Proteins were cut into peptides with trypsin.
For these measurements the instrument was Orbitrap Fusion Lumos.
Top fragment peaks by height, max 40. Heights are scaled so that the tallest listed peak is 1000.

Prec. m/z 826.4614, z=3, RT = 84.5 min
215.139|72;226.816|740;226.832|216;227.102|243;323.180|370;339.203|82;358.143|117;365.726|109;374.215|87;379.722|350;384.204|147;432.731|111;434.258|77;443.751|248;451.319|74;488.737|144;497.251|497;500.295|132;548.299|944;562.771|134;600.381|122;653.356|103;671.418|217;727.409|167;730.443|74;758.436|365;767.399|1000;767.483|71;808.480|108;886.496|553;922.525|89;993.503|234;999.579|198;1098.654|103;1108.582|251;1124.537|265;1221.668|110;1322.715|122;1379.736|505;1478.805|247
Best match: (tmtpro)-ENPLQIVGTIN(deam)ANHALLAQR
Conf.: moderate
Other contenders: (tmtpro)-ENPLQIVGTINAN(deam)HALLAQR - very weak
The site of the modification is ambiguous.
Neutral mass: 2476.362 Da
Ion assignments (top candidate):
- int. TI, 215.14
- int. PLQ, 339.20
- y3, 374.22
- b1, 434.26
- b2, 548.30
- y5, 600.38
- y6, 671.42
- a4, 730.44
- b4, 758.44
- y7, 808.48
- b5, 886.50
- y8, 922.53
- b6, 999.58
- b7, 1098.65
- y10, 1108.58
- y11, 1221.67
- y12, 1322.72
- y13, 1379.74
- y14, 1478.81